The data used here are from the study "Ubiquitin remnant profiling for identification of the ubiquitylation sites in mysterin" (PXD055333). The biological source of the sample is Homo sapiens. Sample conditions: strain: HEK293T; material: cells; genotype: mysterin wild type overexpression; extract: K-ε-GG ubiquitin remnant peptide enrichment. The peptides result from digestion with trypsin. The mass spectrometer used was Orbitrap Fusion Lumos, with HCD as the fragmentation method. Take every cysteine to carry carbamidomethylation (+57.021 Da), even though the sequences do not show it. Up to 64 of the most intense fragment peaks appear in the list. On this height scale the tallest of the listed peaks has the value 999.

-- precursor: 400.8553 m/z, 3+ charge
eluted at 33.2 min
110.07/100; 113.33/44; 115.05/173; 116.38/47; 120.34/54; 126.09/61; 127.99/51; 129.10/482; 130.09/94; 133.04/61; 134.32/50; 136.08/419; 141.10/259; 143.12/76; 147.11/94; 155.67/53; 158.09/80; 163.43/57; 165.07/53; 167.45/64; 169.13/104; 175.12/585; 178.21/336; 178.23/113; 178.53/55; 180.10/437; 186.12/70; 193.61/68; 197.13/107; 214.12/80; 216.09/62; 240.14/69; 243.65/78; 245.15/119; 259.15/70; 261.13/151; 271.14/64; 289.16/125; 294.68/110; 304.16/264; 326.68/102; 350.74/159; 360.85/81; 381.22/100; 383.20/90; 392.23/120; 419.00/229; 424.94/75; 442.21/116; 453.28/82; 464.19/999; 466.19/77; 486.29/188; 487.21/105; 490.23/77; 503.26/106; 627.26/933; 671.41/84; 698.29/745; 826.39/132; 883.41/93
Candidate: LM[Oxidation]K[GG]AYCER
Conf.: 0.99
PTMs: oxidation on M2 and a diglycine remnant of ubiquitin on K3 | Elemental formula: C49H81N15O16S2 | Precursor mass error: +1.1 ppm | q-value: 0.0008 | Neutral mass: 1199.544 Da
Peaks accounted for:
110.07/100 <?>; 113.33/44 <?>; 115.05/173 <?>; 116.38/47 <?>; 120.34/54 <?>; 126.09/61 <?>; 127.99/51 <?>; 129.10/482 <?>; 130.09/94 <?>; 133.04/61 <immonium C(cam)>; 134.32/50 <?>; 136.08/419 <immonium Y>; 141.10/259 <?>; 143.12/76 <?>; 147.11/94 <?>; 155.67/53 <?>; 158.09/80 <y1-NH3>; 163.43/57 <?>; 165.07/53 <?>; 167.45/64 <?>; 169.13/104 <?>; 175.12/585 <y1>; 178.21/336 <?>; 178.23/113 <?>; 178.53/55 <?>; 180.10/437 <?>; 186.12/70 <?>; 193.61/68 <?>; 197.13/107 <b2-CH4SO>; 214.12/80 <?>; 216.09/62 <?>; 240.14/69 <?>; 243.65/78 <?>; 245.15/119 <?>; 259.15/70 <?>; 261.13/151 <b2>; 271.14/64 <?>; 289.16/125 <?>; 294.68/110 <?>; 304.16/264 <y2>; 326.68/102 <?>; 350.74/159 <?>; 360.85/81 <?>; 381.22/100 <?>; 383.20/90 <?>; 392.23/120 <?>; 419.00/229 <?>; 424.94/75 <?>; 442.21/116 <?>; 453.28/82 <?>; 464.19/999 <y3>; 466.19/77 <?>; 486.29/188 <?>; 487.21/105 <?>; 490.23/77 <?>; 503.26/106 <b3>; 627.26/933 <y4>; 671.41/84 <?>; 698.29/745 <y5>; 826.39/132 <?>; 883.41/93 <?>